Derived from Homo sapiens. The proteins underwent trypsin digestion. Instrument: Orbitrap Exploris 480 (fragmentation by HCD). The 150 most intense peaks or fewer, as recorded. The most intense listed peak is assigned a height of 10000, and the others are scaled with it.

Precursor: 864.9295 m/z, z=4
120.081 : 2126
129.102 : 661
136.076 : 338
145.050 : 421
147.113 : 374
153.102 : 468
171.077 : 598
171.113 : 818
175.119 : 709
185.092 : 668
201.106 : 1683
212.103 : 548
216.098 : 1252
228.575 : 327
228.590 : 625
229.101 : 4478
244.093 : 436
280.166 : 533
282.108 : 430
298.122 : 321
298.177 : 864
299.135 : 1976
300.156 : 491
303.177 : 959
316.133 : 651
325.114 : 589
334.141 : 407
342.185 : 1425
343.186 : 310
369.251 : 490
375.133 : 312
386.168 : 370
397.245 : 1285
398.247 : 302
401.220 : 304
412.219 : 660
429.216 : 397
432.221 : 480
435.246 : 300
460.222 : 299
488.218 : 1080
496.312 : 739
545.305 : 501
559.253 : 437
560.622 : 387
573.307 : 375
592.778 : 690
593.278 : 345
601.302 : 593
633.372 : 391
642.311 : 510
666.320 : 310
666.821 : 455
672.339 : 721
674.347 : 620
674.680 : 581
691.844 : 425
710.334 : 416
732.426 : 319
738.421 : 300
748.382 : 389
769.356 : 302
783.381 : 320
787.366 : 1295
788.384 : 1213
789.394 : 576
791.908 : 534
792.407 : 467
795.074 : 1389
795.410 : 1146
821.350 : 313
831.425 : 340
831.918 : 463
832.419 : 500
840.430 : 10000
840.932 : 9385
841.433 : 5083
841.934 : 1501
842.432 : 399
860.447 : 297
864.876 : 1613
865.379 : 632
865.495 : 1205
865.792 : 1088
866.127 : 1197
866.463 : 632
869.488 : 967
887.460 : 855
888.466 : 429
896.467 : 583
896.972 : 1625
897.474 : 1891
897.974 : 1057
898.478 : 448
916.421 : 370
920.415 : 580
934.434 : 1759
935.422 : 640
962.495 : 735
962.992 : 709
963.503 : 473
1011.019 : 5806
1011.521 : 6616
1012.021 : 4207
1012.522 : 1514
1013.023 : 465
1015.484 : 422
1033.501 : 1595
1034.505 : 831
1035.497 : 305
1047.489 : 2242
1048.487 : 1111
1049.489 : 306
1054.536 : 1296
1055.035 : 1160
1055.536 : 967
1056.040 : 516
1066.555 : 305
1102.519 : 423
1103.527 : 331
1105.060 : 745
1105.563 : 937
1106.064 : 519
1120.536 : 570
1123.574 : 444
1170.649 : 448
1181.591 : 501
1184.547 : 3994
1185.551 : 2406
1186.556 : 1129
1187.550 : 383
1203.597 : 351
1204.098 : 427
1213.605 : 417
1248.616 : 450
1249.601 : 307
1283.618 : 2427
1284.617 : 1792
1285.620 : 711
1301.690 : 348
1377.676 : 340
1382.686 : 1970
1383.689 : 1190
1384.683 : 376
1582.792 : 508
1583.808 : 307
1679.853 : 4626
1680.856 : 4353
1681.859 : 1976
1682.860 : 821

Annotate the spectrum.
y1 +R at 175.119, y2 +Q at 303.177, y3 +E at 432.221, y4 +I at 545.305, y5 +E at 674.347, y6 +N at 788.384, y7 +V at 887.460, y8 +C(cam) at 1047.489, y9 +H at 1184.547, y9^2+ at 592.778, y10 +V at 1283.618, y10^2+ at 642.311, y11 +V at 1382.686, y11^2+ at 691.844, y12^2+ +I at 748.382, y13 +S at 1582.792, y13^2+ at 791.908, y14 +P at 1679.853, y14^2+ at 840.430, y14^3+ at 560.622, y15^2+ +I at 896.972, y16^2+ +M at 962.495, y17^2+ +P at 1011.019, y18^2+ +S at 1054.536, y19^2+ +T at 1105.060, b2 +IG at 171.113, b3 +E at 300.156, b5 +GM at 488.218, b6 +L at 601.302, b7 +A at 672.339, b8 +D at 787.366, b9 +F at 934.434, b10 +V at 1033.501, b11 +S at 1120.536, y14-18^2+ at 831.425, y14-17^2+ at 831.918, y21-18^2+ at 1203.597, b2-18 at 153.102, b8-18 at 769.356, b9-18 at 916.421, b10-18 at 1015.484, b11-18 at 1102.519, a5 at 460.222, a6 at 573.307, internal-SP at 185.092, internal-PM-28 at 201.106, internal-SQ at 216.098, internal-PM at 229.101, internal-NE at 244.093, internal-IPS-18 at 280.166, internal-SPM-18 at 298.122, internal-IPS at 298.177, internal-SPM at 316.133, internal-ADF at 334.141, internal-PMI at 342.185, internal-GEGM at 375.133, internal-PSIV at 397.245, internal-SPMI at 429.216, internal-PSIVV at 496.312, internal-PSIVVH at 633.372, imm. F at 120.081, internal-PMI iso1 at 343.186, internal-PSIV iso1 at 398.247, y9^2+ iso1 at 593.278, y6 iso1 at 789.394, y13^2+ iso1 at 792.407, y14-17^2+ iso1 at 832.419, y14^2+ iso1 at 840.932, y14^2+ iso2 at 841.433, y14^2+ iso3 at 841.934, y7 iso1 at 888.466, y15^2+ iso1 at 897.474, y15^2+ iso2 at 897.974, y15^2+ iso3 at 898.478, y16^2+ iso1 at 962.992, y17^2+ iso1 at 1011.521, y17^2+ iso2 at 1012.021, y17^2+ iso3 at 1012.522, b10 iso1 at 1034.505, y8 iso1 at 1048.487, y8 iso2 at 1049.489, y18^2+ iso1 at 1055.035, y18^2+ iso2 at 1055.536, y18^2+ iso3 at 1056.040, b11-18 iso1 at 1103.527, y19^2+ iso1 at 1105.563, y19^2+ iso2 at 1106.064, y9 iso1 at 1185.551, y9 iso2 at 1186.556, y9 iso3 at 1187.550, y21-18^2+ iso1 at 1204.098, y10 iso1 at 1284.617, y10 iso2 at 1285.620, y11 iso1 at 1383.689, y11 iso2 at 1384.683, y13 iso1 at 1583.808, y14 iso1 at 1680.856, y14 iso2 at 1681.859, y14 iso3 at 1682.860

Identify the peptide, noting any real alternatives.
IGEGMLADFVSQTSPMIPSIVVHC(cam)VNEIEQR
Reliability: 99%
Likely also present: VIHDNFGIVEGLMTTVHAITATQK [z=3] - y1 at 147.113, y7 at 732.426, b7 at 783.381, y8 at 869.488, b8 at 896.467, y11 at 1170.649, b11 at 1181.591, y12 at 1301.690